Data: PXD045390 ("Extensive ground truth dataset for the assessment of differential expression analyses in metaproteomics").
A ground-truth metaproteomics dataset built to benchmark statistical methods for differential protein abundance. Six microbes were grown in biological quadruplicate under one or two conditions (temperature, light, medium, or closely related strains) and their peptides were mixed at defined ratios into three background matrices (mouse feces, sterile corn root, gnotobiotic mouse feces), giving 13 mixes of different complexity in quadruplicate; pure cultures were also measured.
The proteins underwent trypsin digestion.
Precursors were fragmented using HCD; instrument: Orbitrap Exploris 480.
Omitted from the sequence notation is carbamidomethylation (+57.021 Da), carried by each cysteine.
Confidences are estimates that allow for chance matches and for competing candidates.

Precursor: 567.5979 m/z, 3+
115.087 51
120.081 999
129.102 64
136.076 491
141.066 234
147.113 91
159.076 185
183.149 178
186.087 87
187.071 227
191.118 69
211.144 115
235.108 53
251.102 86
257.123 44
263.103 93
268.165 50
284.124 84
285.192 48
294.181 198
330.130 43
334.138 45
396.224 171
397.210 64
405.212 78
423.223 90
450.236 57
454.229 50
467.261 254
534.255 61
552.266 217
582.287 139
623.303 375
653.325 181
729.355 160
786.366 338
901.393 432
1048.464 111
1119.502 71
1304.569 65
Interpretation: ADPLGQAFDYAEEFK 0.99
Modified residues: none; Error: -0.6 ppm; Matched intensity: 89%; Cleavages seen: 13 of 14; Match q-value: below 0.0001; Measured neutral mass: 1699.772 Da
Assigned peaks: 120.08 is imm. F, 129.10 is y(1)-H2O, 136.08 is imm. Y, 147.11 is y(1), 159.08 is a(2), 183.15 is internal PL-CO, 186.09 is internal GQ, 187.07 is b(2), 211.14 is internal PL, 235.11 is internal YA, 257.12 is internal GQA, 263.10 is internal FD, 268.17 is internal PLG, 284.12 is b(3), 294.18 is y(2), 330.13 is internal AEE, 334.14 is internal AFD, 396.22 is internal PLGQ, 397.21 is b(4), 405.21 is y(3)-H2O, 423.22 is y(3), 454.23 is b(5), 467.26 is internal PLGQA, 534.26 is y(4)-H2O, 552.27 is y(4), 582.29 is b(6), 623.30 is y(5), 653.33 is b(7), 786.37 is y(6), 901.39 is y(7), 1048.46 is y(8), 1119.50 is y(9), 1304.57 is y(11)